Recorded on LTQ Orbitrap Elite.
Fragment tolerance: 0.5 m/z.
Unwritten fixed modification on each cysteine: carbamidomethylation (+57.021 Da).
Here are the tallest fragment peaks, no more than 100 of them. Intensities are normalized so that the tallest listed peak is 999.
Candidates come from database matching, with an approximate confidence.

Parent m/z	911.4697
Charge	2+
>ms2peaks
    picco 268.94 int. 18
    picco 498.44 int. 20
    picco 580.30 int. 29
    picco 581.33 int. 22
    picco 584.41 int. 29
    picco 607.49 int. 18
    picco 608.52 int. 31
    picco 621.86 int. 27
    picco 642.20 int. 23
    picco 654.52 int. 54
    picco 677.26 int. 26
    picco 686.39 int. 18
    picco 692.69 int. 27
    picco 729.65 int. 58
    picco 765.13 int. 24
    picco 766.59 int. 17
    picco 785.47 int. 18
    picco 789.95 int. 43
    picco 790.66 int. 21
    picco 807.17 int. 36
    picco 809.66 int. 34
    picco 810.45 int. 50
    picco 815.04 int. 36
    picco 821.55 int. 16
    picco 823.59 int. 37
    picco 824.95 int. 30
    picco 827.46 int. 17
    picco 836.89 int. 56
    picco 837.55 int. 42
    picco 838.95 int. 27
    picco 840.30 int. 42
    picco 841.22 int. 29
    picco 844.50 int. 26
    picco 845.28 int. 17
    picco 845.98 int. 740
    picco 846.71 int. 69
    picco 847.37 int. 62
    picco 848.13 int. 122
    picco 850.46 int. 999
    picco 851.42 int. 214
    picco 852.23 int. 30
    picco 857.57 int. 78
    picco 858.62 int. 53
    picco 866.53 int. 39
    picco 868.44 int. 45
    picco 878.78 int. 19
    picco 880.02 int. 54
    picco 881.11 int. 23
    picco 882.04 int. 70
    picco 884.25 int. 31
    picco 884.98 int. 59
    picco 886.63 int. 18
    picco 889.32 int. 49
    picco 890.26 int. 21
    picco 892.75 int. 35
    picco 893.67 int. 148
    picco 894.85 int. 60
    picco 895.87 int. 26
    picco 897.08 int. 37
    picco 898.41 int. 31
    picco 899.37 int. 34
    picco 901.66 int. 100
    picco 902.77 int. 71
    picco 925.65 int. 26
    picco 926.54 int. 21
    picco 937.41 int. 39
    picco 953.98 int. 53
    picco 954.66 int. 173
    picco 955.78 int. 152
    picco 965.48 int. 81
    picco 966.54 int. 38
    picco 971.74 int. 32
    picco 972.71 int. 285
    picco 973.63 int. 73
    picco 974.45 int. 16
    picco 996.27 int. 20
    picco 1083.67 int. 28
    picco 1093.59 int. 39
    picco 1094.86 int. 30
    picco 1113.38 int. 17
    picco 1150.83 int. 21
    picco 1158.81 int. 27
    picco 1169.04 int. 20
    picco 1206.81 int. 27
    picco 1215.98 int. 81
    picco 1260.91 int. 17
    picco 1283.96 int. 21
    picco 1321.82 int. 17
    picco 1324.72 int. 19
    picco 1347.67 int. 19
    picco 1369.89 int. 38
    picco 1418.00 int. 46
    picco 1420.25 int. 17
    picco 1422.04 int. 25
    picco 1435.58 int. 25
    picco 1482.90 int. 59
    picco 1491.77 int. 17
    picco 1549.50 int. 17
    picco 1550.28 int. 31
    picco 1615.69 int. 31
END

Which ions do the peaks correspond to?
{"y(5)": 654.52, "y(7)": 850.46, "y(8)": 965.48, "y(9)": 1093.59, "y(10)": 1206.81, "b(7)": 729.65, "b(8)": 857.57, "b(9)": 972.71, "y(4)-NH3": 580.30, "b(9)-H2O": 954.66, "b(11)-H2O": 1150.83, "y(7) isotope": 851.42, "b(8) isotope": 858.62, "y(8) isotope": 966.54, "b(9) isotope": 973.63}

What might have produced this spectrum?
KGSQTNLKDPVGVYCR
Probability correct: 99%
Close rivals: nothing close